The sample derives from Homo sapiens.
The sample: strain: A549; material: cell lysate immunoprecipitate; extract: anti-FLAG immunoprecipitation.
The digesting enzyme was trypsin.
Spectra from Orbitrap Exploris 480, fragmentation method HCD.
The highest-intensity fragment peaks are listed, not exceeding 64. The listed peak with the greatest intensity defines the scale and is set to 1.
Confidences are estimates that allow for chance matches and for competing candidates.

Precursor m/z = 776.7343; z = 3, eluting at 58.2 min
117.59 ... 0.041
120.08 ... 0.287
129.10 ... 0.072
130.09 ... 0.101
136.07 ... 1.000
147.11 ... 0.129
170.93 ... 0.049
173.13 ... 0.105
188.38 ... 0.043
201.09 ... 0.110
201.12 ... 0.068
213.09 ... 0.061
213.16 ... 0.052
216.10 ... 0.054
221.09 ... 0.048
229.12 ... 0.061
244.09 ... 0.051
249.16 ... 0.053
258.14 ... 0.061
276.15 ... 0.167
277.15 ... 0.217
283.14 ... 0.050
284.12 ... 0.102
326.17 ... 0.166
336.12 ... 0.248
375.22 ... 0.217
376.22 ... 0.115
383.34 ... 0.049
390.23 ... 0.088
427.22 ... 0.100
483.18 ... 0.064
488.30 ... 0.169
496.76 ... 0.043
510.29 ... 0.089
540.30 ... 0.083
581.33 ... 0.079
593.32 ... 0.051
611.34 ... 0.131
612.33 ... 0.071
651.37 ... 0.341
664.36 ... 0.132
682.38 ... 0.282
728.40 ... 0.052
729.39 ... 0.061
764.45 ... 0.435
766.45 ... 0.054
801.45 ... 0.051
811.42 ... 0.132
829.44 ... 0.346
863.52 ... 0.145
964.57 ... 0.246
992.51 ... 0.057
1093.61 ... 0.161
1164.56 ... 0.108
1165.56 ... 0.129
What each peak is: imm(F) 120.08, y1-H2O 129.10, y1-NH3 130.09, imm(Y) 136.07, y1 147.11, TV-CO internal 173.13, AE internal 201.09, TV internal 201.12, VL internal 213.16, YG internal 221.09, LD internal 229.12, GDA internal 244.09, y2-H2O 258.14, y2 276.15, LY internal 277.15, PLD internal 326.17, YGD internal 336.12, y3 375.22, VLY internal 376.22, b4 427.22, FYGD internal 483.18, y4 488.30, PLDLA internal 510.29, b5 540.30, PLDLAA internal 581.33, b6-H2O 593.32, b6 611.34, y5 651.37, b7-H2O 664.36, b7 682.38, y6 764.45, a8 801.45, b8-H2O 811.42, b8 829.44, y7 863.52, y8 964.57, b9 992.51, y9 1093.61, b11 1164.56, b11 isotope 1165.56
Peptide candidates:
- TPLDLAAFYGDAETVLYLVEK 99%
Mods: none
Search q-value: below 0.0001
Organism: Homo sapiens
Measured neutral mass: 2327.181 Da